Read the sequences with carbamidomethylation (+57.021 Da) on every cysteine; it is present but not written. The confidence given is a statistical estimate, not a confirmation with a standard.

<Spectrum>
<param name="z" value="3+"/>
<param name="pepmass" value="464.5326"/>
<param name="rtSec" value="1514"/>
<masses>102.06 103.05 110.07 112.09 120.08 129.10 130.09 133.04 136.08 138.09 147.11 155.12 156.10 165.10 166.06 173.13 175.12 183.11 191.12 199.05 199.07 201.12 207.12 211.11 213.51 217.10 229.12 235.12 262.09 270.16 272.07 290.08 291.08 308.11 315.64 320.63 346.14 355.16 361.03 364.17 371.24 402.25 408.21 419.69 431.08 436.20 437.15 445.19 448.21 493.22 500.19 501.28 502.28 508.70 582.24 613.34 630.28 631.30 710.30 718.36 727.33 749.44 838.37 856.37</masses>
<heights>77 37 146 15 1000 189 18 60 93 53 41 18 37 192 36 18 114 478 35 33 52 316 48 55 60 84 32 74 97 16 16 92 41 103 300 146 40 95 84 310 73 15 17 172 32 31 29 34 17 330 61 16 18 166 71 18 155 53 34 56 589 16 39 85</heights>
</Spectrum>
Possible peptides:
1. EVFCEPHGCTR: confident, 99%
Molecular formula: C57H86N18O19S2 | Theoretical neutral mass: 1390.5758 Da | Mass error: +0.1 ppm | Share of listed intensity explained: 68% | Source protein: Uncharacterized protein (DPMN_159604, A0A9D4IQV8) | Location: 211-221 | Measured neutral mass: 1390.576 Da
Peak identities: 120.08 F immonium, 727.33 y6, 493.22 y4, 201.12 a2, 364.17 y6++, 315.64 y5++, 419.69 y7-H2O++, 508.70 y8++, 630.28 y5, 110.07 H immonium, 175.12 y1, 308.11 internal FC, 262.09 internal CT, 355.16 y6-H2O++, 290.08 internal CE, 856.37 y7, 102.06 a1, 235.12 internal PH, 582.24 y9++, 500.19 y8-NH3++, 133.04 C(cam) immonium, 211.11 b2-H2O, 207.12 internal PH-CO, 838.37 y7-H2O, 710.30 y6-NH3, 229.12 b2, 436.20 y3, 437.15 internal FCE, 272.07 internal CE-H2O, 112.09 R-NH3 immonium

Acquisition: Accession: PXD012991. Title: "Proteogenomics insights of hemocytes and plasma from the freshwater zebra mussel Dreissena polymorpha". Sample organism: Dreissena polymorpha. The proteins were cleaved with trypsin. For these measurements the instrument was Q Exactive.